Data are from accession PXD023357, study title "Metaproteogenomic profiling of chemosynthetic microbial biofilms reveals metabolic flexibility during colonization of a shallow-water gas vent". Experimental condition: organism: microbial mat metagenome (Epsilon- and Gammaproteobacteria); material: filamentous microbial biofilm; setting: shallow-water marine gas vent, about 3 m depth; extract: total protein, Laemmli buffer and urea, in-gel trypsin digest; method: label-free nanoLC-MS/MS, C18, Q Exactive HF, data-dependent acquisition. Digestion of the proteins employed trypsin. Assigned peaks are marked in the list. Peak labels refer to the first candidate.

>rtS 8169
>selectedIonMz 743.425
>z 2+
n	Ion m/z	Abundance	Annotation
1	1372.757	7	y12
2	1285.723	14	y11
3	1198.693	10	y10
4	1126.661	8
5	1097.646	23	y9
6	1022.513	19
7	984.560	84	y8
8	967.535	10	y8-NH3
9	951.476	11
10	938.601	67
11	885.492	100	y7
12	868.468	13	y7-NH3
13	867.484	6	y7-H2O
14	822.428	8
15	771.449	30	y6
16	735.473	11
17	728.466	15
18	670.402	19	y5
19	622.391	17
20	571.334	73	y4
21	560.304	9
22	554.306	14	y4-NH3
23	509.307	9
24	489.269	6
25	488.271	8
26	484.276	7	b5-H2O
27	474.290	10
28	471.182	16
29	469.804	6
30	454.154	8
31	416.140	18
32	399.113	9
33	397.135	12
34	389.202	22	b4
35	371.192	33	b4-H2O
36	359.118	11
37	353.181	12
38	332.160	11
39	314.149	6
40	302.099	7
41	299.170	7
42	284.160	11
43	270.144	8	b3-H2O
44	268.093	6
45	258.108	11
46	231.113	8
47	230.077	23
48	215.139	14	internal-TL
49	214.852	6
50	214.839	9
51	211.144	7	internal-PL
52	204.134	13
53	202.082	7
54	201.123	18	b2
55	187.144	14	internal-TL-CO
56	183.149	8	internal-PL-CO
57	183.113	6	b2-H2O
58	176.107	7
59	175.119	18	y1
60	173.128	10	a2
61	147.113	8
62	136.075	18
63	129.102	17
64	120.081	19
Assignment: ISSTLVNTVPLWR
Assignment confidence: 0.99
Alternative assignments: none in contention
PTMs: none | Chemical formula: C68H112N18O19 | Calculated mass: 1484.8351 Da | Intensity explained: 54% | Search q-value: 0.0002 | Precursor neutral mass: 1484.835 Da | Residues the ladder does not order: P10-W12